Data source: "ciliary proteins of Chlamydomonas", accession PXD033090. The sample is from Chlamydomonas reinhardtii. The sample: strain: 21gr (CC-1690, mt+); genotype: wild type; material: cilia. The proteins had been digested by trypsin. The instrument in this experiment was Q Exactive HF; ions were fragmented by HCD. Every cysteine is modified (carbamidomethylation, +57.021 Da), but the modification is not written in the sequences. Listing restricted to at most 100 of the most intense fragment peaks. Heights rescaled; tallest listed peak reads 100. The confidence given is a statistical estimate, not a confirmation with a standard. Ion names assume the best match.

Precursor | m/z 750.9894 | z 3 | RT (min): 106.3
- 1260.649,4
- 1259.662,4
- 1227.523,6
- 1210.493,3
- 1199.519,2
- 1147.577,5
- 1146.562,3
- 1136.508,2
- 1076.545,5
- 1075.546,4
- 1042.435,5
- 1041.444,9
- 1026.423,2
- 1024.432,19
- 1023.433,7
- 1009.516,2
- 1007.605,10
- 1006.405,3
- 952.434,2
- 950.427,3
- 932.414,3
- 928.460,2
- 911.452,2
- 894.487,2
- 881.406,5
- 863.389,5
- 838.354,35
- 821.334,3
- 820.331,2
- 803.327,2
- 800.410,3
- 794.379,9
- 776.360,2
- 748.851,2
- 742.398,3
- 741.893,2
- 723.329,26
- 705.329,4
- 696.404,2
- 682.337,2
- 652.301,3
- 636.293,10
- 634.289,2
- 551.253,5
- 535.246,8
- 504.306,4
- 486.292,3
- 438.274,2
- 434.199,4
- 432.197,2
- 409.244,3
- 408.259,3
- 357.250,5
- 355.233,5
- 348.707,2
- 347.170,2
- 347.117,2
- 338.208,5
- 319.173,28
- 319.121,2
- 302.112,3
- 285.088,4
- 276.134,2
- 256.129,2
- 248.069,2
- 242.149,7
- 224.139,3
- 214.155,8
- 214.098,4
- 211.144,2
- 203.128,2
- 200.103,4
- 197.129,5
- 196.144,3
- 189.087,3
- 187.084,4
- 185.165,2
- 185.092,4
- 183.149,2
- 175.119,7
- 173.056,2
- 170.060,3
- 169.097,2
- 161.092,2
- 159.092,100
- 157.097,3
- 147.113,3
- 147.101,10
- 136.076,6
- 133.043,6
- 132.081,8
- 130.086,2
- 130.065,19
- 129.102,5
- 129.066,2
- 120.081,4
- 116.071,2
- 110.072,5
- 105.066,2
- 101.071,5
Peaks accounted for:
- y1 +R, 175.119
- y3 +GS, 319.173
- y4 +D, 434.199
- y5 +T, 535.246
- y6 +T, 636.293
- y8 +DS, 838.354
- y9 +W, 1024.432
- b2 +N(+0.98)G, 173.056
- b6, 551.253
- b6^2, 276.134
- b7 +T, 652.301
- b9 +AA, 794.379
- b10 +S, 881.406
- b11 +C, 1041.444
- b12 +W, 1227.523
- y8-17, 821.334
- b7-18, 634.289
- b8-18, 705.329
- b9-18, 776.360
- b10-18, 863.389
- b10-18^2, 432.197
- b11-18, 1023.433
- a12, 1199.519
- internal GA-28, 101.071
- internal GA, 129.066
- internal ST-28, 161.092
- internal ST, 189.087
- internal AGL, 242.149
- internal SC, 248.069
- internal WD, 302.112
- internal CW-28, 319.121
- internal CW, 347.117
- imm(H), 110.072
- imm(C(cam)), 133.043
- imm(W), 159.092
Peptide: N(+0.98)GAGLHTAASCWWDSTTDGSR (prob. 99%)
Mods: deamidation on N1 | Precursor error: +3.0 ppm | Intensity explained: 55% | Cleavages seen: 13 of 20 | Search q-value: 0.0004 | Protein's organism: Chlamydomonas reinhardtii | Precursor neutral mass: 2249.946 Da